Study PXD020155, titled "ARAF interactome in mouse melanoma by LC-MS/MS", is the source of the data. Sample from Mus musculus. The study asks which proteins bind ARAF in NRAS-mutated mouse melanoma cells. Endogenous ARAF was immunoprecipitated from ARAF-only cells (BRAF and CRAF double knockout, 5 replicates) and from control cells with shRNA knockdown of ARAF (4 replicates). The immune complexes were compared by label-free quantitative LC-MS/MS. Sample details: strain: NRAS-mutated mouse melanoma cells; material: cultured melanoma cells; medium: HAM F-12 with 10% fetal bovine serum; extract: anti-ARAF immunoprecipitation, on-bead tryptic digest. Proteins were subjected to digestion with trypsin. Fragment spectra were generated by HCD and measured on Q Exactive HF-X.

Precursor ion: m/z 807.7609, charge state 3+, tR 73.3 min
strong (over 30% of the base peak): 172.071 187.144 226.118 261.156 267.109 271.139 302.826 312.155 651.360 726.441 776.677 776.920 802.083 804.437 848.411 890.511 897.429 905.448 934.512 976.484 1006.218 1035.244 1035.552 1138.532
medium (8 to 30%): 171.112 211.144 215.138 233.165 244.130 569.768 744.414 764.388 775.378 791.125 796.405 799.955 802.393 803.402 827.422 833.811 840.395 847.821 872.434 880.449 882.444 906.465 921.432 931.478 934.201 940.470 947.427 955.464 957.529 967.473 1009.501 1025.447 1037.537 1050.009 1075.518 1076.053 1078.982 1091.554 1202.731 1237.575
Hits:
#1 NGVKITLPVDFVTADKFDENAK (possible, 60%)
What each peak is: b(2) 172.071; b(3) 271.139; PVD internal 312.155; y(10)++ 569.768; b(7) 726.441; b(15)-H2O++ 776.920; prec-NH3+++ 802.083; y(15)++ 848.411; y(17)++ 955.464; y(19)++ 1076.053; y(10) 1138.532